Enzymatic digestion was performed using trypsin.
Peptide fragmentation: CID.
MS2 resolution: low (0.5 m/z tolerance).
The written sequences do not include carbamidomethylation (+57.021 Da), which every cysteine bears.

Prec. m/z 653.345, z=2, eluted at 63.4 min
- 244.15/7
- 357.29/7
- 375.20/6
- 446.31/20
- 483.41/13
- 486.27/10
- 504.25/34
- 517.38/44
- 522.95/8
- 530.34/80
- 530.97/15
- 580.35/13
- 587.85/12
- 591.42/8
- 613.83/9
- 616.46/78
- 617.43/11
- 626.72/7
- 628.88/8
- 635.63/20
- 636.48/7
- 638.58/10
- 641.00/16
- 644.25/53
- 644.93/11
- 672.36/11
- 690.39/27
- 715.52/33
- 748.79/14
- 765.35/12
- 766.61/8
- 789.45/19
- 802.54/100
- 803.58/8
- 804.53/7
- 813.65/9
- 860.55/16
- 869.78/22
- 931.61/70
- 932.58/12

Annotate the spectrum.
446.31 is y4, 517.38 is y5, 616.46 is y6, 715.52 is y7, 802.54 is y8, 931.61 is y9, 530.34 is y10++, 587.85 is y11++, 375.20 is b3, 504.25 is b4, 591.42 is b5, 690.39 is b6, 789.45 is b7, 860.55 is b8, 357.29 is b3-H2O, 486.27 is b4-H2O, 672.36 is b6-H2O, 644.25 is parent-H2O++, 617.43 is y6 iso1, 803.58 is y8 iso1, 932.58 is y9 iso1

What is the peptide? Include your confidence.
MDKESVVASLAR
ID confidence: almost certain

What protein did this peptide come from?
Uncharacterized protein (BN1321_50033, A0A068DV97), residues 1 to 12 (other genes whose proteins hold it: 4).

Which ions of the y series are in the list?
y4, y5, y6, y7, y8, y9, y10 and y11.